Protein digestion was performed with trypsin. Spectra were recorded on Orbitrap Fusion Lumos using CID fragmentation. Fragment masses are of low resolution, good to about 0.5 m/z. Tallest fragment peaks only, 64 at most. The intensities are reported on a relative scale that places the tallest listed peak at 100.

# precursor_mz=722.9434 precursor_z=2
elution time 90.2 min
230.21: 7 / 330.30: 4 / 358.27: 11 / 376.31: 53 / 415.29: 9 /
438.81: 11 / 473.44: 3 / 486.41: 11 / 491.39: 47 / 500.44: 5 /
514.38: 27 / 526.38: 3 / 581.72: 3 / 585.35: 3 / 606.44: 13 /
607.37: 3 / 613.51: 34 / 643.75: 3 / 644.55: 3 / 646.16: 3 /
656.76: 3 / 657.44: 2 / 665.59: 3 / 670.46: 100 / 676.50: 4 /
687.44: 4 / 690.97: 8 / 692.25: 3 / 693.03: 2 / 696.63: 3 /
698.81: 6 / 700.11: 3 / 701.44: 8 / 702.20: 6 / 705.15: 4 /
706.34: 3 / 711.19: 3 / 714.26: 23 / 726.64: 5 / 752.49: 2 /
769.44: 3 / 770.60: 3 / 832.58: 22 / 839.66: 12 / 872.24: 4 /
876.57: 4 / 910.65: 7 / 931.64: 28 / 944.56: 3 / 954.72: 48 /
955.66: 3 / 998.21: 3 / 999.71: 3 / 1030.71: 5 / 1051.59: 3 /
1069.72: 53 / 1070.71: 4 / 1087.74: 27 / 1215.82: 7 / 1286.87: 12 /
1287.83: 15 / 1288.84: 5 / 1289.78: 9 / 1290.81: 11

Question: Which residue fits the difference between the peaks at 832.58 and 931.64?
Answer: The residue matching the gap of 99.06 is valine (V), residue mass 99.07.

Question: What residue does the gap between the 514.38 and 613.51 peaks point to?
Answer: A residue mass of 99.07, that of valine (V), matches the observed gap of 99.13.

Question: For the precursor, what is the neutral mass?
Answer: From (m/z − 1.00728) × 2 we get 1443.872 Da.

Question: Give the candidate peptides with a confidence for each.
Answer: (+229.16)-QGVVILDDK(+229.16)
Posterior probability: 0.99

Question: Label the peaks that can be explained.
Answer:
a(1): 330.30
b(1): 358.27
y(1): 376.31
b(2): 415.29
y(2)-H2O: 473.44
a(3): 486.41
y(2): 491.39
b(3): 514.38
y(3): 606.44
y(3) iso1: 607.37
b(4): 613.51
y(4)-H2O: 701.44
precursor-H2O^2: 714.26
b(5): 726.64
y(5): 832.58
b(6): 839.66
y(6): 931.64
b(7): 954.72
b(7) iso1: 955.66
y(7): 1030.71
b(8)-H2O: 1051.59
b(8): 1069.72
y(8): 1087.74